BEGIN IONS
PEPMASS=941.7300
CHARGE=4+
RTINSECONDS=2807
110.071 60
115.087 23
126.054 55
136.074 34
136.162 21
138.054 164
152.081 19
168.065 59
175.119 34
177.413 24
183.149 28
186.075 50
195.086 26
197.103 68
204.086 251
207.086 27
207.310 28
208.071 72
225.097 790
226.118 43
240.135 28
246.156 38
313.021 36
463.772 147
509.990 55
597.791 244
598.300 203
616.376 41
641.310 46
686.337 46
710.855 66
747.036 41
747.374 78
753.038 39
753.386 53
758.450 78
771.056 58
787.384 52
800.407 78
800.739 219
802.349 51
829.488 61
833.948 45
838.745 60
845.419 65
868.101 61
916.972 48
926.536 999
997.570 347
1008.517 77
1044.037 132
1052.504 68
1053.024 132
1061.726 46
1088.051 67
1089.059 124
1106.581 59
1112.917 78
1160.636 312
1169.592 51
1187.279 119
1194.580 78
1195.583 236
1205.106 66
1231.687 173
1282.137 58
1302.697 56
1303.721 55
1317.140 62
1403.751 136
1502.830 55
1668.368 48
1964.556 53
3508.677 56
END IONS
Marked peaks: y10 = 926.536, y11 = 997.570, y12 = 1160.636, y13 = 1231.687, y10++ = 463.772, y15 = 1403.751, y8 = 758.450, y9 = 829.488, imm(H) = 110.071, y14 = 1302.697, y16 = 1502.830, y6 = 616.376, y2 = 246.156, y1 = 175.119, imm(Y) = 136.074, int APA = 240.135
Putative peptide: (ac)-YSHPTTVASYTVHQAPVAAHTVTAAYAPAAATVAVAR (90%)
Calculated monoisotopic mass: 3762.9118 Da
Intensity explained: 34%
Bond coverage: 12 of 36
Source protein: Zinc finger RNA-binding protein (ZFR, Q96KR1)
Position in protein: 55-91
Species: Homo sapiens
Precursor neutral mass: 3762.891 Da

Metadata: Sample from Homo sapiens. Fragmentation technique: HCD.